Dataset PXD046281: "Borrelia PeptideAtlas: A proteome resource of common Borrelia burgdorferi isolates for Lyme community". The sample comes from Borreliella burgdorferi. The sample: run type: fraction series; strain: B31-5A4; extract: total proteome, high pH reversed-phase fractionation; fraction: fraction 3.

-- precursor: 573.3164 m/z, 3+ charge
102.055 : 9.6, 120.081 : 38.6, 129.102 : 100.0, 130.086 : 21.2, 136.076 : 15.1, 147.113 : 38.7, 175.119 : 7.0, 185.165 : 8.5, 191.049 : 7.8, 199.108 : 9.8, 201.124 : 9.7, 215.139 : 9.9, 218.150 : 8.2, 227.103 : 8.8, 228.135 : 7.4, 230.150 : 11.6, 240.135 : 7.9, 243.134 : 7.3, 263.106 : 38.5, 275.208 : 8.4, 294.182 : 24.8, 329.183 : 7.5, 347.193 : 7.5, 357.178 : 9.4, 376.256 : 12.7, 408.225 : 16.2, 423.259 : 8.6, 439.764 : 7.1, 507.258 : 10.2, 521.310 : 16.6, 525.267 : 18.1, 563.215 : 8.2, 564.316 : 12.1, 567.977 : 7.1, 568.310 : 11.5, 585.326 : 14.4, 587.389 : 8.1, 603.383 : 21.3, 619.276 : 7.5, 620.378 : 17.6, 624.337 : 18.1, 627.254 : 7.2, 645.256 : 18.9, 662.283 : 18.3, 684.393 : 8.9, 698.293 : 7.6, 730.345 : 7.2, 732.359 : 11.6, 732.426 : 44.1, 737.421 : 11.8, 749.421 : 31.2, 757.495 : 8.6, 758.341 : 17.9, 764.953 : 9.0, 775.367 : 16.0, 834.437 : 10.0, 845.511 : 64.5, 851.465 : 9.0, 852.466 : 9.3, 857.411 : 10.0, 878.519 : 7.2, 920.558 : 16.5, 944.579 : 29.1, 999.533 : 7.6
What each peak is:
y_1 +K: 147.11
y_2 +K: 275.21
y_3 +T: 376.26
y_5 +NI: 603.38
y_6 +E: 732.43
y_7 +L: 845.51
y_7²⁺: 423.26
y_8 +V: 944.58
y_13²⁺: 764.95
y_1-H2O: 129.10
y_1-NH3: 130.09
internal-NIT: 329.18
internal-LEN: 357.18
imm. E: 102.06
Sequence: (ac)-M(ox)KEDVLVLENITKK, 99%
Molecular formula: C75H132N18O25S; Precursor mass error: -3.4 ppm; Share of listed intensity explained: 38%; Bond coverage: 8 of 13; Neutral mass: 1716.927 Da; Stretches of unproven order: K2-L6, N10-I11